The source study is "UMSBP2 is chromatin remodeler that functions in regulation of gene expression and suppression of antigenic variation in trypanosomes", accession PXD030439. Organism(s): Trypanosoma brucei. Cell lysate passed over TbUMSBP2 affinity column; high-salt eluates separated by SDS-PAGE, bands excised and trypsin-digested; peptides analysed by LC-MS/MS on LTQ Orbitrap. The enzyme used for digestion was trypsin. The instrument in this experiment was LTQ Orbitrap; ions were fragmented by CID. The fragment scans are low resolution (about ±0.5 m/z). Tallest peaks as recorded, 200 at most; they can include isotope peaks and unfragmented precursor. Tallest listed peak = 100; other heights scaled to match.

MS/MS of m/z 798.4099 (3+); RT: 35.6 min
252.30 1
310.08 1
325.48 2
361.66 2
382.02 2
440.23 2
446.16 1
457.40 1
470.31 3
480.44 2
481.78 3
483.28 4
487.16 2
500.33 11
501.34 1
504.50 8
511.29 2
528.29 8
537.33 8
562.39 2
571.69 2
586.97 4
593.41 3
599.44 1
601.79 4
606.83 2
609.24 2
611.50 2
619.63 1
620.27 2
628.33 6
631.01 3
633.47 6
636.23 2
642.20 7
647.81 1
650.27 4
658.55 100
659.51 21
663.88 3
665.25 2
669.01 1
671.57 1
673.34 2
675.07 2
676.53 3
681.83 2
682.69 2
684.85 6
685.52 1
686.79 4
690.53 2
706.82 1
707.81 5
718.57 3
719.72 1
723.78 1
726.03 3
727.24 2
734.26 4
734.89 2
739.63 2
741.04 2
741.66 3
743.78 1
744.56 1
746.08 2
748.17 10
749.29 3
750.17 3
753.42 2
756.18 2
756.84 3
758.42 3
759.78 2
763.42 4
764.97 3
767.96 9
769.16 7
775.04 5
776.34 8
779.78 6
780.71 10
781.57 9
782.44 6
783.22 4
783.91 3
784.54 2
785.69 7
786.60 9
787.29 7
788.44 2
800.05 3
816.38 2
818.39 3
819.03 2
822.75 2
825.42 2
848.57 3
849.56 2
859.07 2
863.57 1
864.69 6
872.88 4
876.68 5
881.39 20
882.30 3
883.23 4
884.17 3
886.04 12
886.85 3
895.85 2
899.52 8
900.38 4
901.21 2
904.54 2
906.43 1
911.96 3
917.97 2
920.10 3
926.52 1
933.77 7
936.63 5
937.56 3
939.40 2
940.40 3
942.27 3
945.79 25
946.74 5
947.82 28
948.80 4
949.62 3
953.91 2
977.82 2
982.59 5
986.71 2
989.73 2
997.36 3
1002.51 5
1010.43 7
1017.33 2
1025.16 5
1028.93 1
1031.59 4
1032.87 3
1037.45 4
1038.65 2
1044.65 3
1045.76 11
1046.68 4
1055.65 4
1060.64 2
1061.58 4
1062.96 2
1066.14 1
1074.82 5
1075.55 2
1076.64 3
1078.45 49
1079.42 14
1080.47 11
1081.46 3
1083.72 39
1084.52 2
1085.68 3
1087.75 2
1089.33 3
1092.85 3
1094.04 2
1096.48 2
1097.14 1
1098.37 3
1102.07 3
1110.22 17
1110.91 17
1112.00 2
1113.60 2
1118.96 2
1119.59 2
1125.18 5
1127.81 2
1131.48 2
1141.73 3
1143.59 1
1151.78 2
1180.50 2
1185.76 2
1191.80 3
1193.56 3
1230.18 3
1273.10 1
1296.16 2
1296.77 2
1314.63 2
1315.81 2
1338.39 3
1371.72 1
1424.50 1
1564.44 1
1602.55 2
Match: ARFEELC[Carbamidomethyl]GDLFRGTLQPVER, probability 99%
Modified residues: carbamidomethylation on C7
Chemical formula: C104H165N31O32S
Intensity explained: 38%
Bonds covered: 10 of 19
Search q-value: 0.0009
Precursor neutral mass: 2392.208 Da
Fragment matches: 500.33 (y4), 501.34 (y4+i), 528.29 (y9^2), 628.33 (y5), 633.47 (b5), 658.55 (y11^2), 748.17 (b12^2), 881.39 (y15^2 or y8-H2O), 899.52 (y8), 900.38 (y8+i), 945.79 (y16^2), 947.82 (b16^2), 1045.76 (b18^2), 1055.65 (y9), 1078.45 (b9), 1079.42 (b9+i), 1083.72 (y18^2), 1110.22 (b19^2)